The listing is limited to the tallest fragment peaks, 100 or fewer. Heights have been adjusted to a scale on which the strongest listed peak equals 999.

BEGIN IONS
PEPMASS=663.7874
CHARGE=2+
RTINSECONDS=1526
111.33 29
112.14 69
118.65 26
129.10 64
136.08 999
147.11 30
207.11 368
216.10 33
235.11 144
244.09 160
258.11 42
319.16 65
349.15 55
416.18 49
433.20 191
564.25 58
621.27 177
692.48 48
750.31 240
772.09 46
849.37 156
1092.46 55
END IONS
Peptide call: YANEVEGMNGDK
Estimated confidence: 99%
PTMs: none
Theoretical neutral mass: 1325.5558 Da
Precursor mass error: +3.4 ppm
Share of listed intensity explained: 90%
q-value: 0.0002
Protein match: Phosphatase/nucleotidase (TPE_0660, S6A320)
Protein positions: 291-302
Observed mass: 1325.560 Da
Fragment annotation:
mz,ion
129.10,y1-H2O+
136.08,imm(Y)
147.11,y1+
207.11,a2+
216.10,internal-NE-CO
235.11,b2+
244.09,internal-NE
319.16,y3+
349.15,b3+
416.18,y4-NH3+
433.20,y4+
621.27,y6+
750.31,y7+
849.37,y8+
1092.46,y10+

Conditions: Sample details: organism: Treponema pedis; material: cell pellet. The proteins underwent trypsin digestion. The peptides were measured on Q Exactive.